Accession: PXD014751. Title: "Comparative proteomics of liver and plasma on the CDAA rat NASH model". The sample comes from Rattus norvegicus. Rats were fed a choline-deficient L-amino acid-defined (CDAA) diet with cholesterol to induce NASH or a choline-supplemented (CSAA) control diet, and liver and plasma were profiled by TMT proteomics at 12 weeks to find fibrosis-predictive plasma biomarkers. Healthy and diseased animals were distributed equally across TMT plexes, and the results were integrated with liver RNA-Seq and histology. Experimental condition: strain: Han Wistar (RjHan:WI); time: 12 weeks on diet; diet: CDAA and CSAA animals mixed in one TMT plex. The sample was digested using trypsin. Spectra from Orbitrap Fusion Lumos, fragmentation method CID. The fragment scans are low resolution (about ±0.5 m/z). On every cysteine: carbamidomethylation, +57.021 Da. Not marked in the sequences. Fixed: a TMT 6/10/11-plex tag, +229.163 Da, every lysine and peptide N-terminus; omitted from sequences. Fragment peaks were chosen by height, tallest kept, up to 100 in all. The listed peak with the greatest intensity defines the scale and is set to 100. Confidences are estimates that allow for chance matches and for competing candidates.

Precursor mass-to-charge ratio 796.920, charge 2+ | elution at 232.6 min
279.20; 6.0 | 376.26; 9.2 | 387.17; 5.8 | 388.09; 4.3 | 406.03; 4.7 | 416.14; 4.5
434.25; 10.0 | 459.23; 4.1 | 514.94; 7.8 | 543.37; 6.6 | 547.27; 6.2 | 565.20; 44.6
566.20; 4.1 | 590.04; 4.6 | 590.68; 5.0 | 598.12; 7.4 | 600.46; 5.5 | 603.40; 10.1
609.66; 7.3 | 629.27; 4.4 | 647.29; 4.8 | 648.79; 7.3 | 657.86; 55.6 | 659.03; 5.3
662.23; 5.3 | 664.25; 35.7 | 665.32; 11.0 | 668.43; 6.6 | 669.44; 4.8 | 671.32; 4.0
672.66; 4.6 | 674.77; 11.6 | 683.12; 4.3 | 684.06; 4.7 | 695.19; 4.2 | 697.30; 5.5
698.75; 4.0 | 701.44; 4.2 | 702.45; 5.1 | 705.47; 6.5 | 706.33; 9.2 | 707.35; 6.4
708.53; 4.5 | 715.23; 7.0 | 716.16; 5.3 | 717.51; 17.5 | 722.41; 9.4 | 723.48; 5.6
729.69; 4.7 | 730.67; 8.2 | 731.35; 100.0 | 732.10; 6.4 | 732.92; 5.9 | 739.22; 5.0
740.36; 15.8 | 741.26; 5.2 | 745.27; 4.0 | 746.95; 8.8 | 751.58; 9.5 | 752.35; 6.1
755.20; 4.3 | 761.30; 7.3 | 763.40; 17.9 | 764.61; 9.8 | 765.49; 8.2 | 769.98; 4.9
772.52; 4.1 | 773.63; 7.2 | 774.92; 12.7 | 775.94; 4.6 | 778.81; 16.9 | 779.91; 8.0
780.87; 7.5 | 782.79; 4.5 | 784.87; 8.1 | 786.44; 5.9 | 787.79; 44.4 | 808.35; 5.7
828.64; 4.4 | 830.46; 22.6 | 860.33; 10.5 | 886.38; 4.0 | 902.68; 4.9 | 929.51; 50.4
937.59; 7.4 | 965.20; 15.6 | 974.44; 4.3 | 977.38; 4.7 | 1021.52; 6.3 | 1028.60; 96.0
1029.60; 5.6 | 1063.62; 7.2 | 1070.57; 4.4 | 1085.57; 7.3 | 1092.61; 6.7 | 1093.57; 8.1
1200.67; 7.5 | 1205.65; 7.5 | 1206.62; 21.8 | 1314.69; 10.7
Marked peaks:
279.20 y2 +FL
565.20 y6
664.25 y7 +V
763.40 y8 +V
731.35 b5
830.46 b6 +V
929.51 b7 +V
1028.60 b8 +V
1085.57 b9 +G
1200.67 b10 +D
1314.69 b12 +GG
547.27 y6-H2O
787.79 parent-H2O^2+
566.20 y6 isotope
665.32 y7 isotope
1029.60 b8 isotope
Peptide call: LDSGEVVVGDGGFL
Confidence: 99%
Competing matches: none close
Formula: C68[13C]4H114N15[15N]O24
Theoretical neutral mass: 1591.8296 Da
Matched intensity: 43%
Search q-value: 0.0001
From protein: S-methylmethionine--homocysteine S-methyltransferase BHMT2 (Bhmt2, Q68FT5)
Residues: 17-30
Species: Rattus norvegicus
Precursor neutral mass: 1591.825 Da
Termini: one end was not made by the enzyme